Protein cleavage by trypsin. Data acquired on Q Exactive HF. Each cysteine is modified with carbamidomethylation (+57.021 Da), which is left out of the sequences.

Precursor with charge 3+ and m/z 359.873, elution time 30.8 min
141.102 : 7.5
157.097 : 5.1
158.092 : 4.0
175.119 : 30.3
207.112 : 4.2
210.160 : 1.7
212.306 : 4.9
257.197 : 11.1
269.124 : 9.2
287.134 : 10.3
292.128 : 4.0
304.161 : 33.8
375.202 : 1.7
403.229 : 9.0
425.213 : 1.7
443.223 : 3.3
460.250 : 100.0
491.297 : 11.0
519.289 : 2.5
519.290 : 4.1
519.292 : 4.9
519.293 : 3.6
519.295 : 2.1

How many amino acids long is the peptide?
Its length is 10 residues.

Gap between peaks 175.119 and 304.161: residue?
The peaks are 129.042 apart, matching glutamate (E) with residue mass 129.043.

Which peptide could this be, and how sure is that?
KVSFGVGVER (confidence 0.99)

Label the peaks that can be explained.
157.097	GV internal
158.092	y1-NH3
175.119	y1
210.160	b2-H2O
287.134	y2-NH3
292.128	SFG internal
304.161	y2
403.229	y3
443.223	y4-NH3
460.250	y4
491.297	a5
519.293	b5

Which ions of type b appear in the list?
b5.